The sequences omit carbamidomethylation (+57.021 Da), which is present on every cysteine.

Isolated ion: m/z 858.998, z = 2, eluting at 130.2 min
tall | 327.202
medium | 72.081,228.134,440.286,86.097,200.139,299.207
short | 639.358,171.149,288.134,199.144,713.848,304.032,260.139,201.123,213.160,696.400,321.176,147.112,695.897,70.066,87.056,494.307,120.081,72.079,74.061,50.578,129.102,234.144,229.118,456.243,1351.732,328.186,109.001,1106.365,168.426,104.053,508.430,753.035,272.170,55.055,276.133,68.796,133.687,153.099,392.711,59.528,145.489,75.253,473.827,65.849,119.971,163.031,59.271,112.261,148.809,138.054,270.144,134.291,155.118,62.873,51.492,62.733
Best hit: NLVLPGISQFTILSSK
Confidence in the match: 90%
Also possible: none
Molecular formula: C79H133N19O23; Theoretical neutral mass: 1715.9822 Da; Explained intensity: 72%; Bonds covered: 6 of 15; Stretches of unproven order: N1-L2, P5-L13
Peak labels: 70.066: Imm-P | 72.081: Imm-V | 74.061: Imm-T | 86.097: Imm-L/I | 87.056: a1 | 120.081: Imm-F | 129.102: y1-H2O | 147.112: y1 | 200.139: a2 | 201.123: internal IS | 213.160: internal LV | 228.134: b2 | 234.144: y2 | 276.133: internal QF | 299.207: a3 | 321.176: y3 | 327.202: b3 | 440.286: b4 | 639.358: y12++ | 695.897: y13++ | 696.400: y13++ M+1

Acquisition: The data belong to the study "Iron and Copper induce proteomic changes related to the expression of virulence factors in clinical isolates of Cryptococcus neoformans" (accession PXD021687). Organism of origin: Cryptococcus neoformans VNI. The study asks how combined iron and copper exposure changes the cytoplasmic proteome of two clinical isolates of Cryptococcus neoformans var. grubii VNI with high and low pathogenicity. Each isolate was grown in minimal medium with or without 50 µM iron plus 500 µM copper, in four biological replicates, and the conditions were compared by label-free quantitative proteomics. Experimental condition: strain: clinical isolate 2807 (VNI); material: cytoplasmic protein extract of yeast cells; medium: minimal medium. Digestion of the proteins employed trypsin. The data come from Q Exactive HF.